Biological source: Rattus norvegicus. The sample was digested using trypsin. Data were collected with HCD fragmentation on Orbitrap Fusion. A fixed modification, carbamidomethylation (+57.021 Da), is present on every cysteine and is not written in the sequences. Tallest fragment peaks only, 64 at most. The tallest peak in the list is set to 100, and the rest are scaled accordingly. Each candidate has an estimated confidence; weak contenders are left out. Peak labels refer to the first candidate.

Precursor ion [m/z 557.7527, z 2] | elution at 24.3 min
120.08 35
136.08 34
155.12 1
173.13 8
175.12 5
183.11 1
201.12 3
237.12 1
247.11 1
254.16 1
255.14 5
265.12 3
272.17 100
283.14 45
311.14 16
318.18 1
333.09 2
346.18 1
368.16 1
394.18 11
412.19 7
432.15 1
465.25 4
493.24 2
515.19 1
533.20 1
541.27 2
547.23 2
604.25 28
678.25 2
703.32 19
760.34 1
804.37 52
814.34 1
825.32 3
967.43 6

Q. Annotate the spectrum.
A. y1 +R = 175.12, y2 +P = 272.17, y4 +CD = 547.23, y5 +G = 604.25, y6 +V = 703.32, y7 +T = 804.37, y8 +Y = 967.43, b2 +FY = 311.14, b3 +T = 412.19, y2-H2O = 254.16, y2-NH3 = 255.14, b3-H2O = 394.18, b4-H2O = 493.24, b7-H2O = 825.32, a2 = 283.14, int TV-CO = 173.13, int TV-H2O = 183.11, int TV = 201.12, int YT-CO = 237.12, int YT-H2O = 247.11, int YT = 265.12, int GCD = 333.09, int VGCD = 432.15, F immonium = 120.08, Y immonium = 136.08

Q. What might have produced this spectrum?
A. FYTVGCDPR
Posterior probability: 0.99

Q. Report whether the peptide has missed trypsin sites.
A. No.

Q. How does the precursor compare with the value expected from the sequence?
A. By calculation the m/z is 557.7529, which means an error of -0.4 ppm.